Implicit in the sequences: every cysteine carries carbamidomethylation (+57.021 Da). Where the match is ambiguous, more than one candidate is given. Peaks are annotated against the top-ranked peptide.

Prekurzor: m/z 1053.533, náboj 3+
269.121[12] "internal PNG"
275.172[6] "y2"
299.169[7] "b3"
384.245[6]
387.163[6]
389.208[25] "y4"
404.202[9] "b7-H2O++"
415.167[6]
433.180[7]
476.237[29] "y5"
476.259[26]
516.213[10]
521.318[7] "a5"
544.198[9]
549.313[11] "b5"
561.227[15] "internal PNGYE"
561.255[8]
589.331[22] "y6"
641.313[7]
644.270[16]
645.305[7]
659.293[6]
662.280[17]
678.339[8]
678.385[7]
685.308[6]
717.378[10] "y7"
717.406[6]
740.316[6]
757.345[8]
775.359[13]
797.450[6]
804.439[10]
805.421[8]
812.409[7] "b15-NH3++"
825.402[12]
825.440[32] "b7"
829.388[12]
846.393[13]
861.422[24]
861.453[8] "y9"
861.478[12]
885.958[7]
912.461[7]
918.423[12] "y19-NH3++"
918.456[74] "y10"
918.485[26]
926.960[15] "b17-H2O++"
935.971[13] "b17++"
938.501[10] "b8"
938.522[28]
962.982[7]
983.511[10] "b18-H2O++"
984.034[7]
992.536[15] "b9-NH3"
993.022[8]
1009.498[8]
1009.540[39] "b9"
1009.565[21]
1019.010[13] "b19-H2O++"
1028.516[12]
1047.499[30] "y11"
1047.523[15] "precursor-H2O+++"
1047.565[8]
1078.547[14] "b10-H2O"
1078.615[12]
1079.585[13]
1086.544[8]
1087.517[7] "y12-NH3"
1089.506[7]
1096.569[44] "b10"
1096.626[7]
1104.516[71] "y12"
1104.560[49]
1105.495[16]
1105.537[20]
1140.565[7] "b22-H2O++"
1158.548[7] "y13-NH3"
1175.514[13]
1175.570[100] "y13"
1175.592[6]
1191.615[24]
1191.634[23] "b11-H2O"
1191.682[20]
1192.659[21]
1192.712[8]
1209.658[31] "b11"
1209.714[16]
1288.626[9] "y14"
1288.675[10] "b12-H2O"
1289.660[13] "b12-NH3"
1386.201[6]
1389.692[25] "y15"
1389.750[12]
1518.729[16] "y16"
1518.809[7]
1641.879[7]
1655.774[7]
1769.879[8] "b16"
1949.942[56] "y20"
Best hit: LANIHEFIASLPNGYETLAGEGGSQLSGGQK (firm)
Monoisotopic mass: 3157.5680 Da | Bond coverage: 20 of 30 | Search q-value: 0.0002 | From protein: ATP-binding cassette sub-family B member (D915_001064, A0A4E0RJ38) | Organism: Fasciola hepatica | Neutral mass: 3157.577 Da | Residues whose order the peaks leave open: L1-N3, I4-H5, E6-F7, P12-Y15, G23-S24, Q30-K31

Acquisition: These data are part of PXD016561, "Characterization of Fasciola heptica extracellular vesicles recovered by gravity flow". Species of origin: Fasciola hepatica. Experimental condition: material: extracellular vesicles from excretory-secretory products; time: adult stage, 5 h culture; extract: gravity flow dialysis isolation. Protein digestion was performed with trypsin.